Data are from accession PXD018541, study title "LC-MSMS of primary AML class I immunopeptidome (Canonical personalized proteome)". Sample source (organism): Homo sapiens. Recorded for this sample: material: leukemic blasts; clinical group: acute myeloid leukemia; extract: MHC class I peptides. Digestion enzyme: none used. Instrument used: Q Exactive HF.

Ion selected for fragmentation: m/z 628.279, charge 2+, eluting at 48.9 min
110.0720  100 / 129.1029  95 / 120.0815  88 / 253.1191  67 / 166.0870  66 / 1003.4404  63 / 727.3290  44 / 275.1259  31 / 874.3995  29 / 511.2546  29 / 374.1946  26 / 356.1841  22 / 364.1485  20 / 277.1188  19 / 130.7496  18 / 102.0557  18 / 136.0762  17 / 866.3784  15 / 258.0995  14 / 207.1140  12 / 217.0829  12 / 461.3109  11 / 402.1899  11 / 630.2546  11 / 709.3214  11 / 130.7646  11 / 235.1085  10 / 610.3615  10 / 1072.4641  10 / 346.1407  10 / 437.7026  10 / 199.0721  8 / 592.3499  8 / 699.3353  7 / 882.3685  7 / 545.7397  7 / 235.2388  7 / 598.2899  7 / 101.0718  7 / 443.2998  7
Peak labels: {"immonium E": 102.0557, "immonium H": 110.0720, "immonium F": 120.0815, "y1": 166.0870, "int SE-H2O": 199.0721, "int SE": 217.0829, "y2-H2O": 235.1085, "y2": 253.1191, "b2": 275.1259, "int EF": 277.1188, "b3-H2O": 356.1841, "y3-H2O": 364.1485, "b3": 374.1946, "b7++": 437.7026, "b4": 511.2546, "b9++": 545.7397, "b5": 598.2899, "a6": 699.3353, "b6-H2O": 709.3214, "b6": 727.3290, "b7": 874.3995, "y7": 882.3685, "b8": 1003.4404, "b9-H2O": 1072.4641}
Likeliest peptide: HHVHSEFESF (confident)
PTMs: none | Molecular formula: C57H74N16O17 | Theoretical neutral mass: 1254.5418 Da | Bonds covered: 8 of 9 | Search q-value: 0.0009 | Protein match: Transcription factor PU.1 (SPI1, P17947) | Neutral mass: 1254.543 Da | Stretches of unproven order: none